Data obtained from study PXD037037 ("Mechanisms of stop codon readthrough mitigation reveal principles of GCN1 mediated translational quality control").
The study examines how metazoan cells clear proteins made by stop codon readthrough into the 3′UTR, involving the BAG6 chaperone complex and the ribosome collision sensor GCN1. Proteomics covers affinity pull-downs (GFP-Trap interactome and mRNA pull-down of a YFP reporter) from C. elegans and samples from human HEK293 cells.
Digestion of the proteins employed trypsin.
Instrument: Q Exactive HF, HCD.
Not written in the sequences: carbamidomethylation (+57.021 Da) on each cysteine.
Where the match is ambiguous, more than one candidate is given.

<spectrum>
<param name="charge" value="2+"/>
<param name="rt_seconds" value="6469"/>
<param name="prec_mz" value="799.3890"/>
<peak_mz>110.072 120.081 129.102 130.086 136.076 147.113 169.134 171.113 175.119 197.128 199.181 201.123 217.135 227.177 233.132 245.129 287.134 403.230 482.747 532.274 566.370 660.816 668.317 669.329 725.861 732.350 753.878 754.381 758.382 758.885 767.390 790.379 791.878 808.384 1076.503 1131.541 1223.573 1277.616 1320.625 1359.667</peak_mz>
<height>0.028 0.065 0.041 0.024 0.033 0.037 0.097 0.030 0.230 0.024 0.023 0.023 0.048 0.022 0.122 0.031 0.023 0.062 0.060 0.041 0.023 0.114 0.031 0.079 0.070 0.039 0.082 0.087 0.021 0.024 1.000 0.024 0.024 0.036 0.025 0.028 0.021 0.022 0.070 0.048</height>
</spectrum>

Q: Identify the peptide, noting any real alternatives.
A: M(ox)LPFERFEEVER (prob. 0.99)

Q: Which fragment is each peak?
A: 175.119 [y1 +R] | 403.230 [y3 +VE] | 532.274 [y4 +E] | 808.384 [y6 +FE] | 482.747 [y7++ +R] | 669.329 [y10++ +PFE] | 287.134 [y2-NH3] | 1076.503 [y8-NH3] | 1223.573 [y9-NH3] | 1320.625 [y10-NH3] | 660.816 [y10-NH3++] | 197.128 [b2-CH4SO] | 1131.541 [b9-CH4SO] | 1359.667 [b11-CH4SO] | 233.132 [a2] | 767.390 [precursor-CH4SO++] | 120.081 [immonium F]

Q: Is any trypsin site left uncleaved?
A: 1 skipped, after R6.

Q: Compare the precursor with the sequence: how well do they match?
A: The m/z should be 799.3876 in theory, so the error is +1.8 ppm.

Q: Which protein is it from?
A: Vitellogenin-6 (vit-6, P18948, Caenorhabditis elegans), residues 99 to 110.

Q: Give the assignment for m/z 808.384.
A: It is y6 at m/z 808.384: the last 6 residues (FEEVER), charge 1+.